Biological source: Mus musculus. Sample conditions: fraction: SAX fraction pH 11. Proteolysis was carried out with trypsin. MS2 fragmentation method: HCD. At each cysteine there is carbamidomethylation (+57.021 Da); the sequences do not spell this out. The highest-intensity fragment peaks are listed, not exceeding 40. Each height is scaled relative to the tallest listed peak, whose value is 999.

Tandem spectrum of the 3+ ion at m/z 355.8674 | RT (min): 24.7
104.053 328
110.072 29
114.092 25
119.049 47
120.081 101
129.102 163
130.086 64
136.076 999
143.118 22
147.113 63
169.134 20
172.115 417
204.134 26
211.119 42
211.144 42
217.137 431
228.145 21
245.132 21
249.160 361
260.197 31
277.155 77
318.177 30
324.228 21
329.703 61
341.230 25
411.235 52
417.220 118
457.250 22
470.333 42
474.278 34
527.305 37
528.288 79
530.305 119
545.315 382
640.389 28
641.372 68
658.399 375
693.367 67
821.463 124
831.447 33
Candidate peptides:
  MIYLARNGK	0.99
Elemental formula: C47H80N14O12S
Theoretical neutral mass: 1064.5801 Da
Precursor error: +0.3 ppm
Taxon: Mus musculus
Precursor neutral mass: 1064.580 Da
Annotation: [(147.113, "y(1)+ +K"), (204.134, "y(2)+ +G"), (318.177, "y(3)+ +N"), (474.278, "y(4)+ +R"), (545.315, "y(5)+ +A"), (658.399, "y(6)+ +L"), (329.703, "y(6)++"), (821.463, "y(7)+ +Y"), (411.235, "y(7)++"), (245.132, "b(2)+ +MI"), (129.102, "y(1)-H2O+"), (130.086, "y(1)-NH3+"), (457.250, "y(4)-NH3+"), (528.288, "y(5)-NH3+"), (641.372, "y(6)-NH3+"), (217.137, "a(2)+"), (228.145, "int(AR)"), (249.160, "int(IY-CO)"), (277.155, "int(IY)"), (341.230, "int(LAR)"), (104.053, "immonium M"), (136.076, "immonium Y")]